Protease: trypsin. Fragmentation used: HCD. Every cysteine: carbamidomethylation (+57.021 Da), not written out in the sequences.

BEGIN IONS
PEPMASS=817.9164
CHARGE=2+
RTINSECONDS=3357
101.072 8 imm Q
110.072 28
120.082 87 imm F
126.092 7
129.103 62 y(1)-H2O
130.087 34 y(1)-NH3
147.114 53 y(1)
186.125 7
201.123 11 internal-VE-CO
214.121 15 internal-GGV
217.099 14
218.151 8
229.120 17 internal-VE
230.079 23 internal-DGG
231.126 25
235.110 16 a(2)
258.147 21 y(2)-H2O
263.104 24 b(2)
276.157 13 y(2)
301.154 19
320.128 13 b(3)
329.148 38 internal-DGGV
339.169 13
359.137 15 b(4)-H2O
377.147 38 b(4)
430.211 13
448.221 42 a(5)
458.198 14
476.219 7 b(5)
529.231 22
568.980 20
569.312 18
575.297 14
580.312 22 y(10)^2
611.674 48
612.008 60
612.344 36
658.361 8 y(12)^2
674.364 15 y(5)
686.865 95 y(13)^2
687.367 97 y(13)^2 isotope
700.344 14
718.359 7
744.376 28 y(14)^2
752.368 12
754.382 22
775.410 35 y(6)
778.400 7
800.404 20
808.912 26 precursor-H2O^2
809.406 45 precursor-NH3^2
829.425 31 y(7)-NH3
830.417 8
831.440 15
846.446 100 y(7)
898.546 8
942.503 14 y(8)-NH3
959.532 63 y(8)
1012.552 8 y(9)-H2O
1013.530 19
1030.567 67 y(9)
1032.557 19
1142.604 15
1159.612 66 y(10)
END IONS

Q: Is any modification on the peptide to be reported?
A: No.

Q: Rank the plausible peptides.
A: FDGGVEAIATRQNEK
Confidence: 99%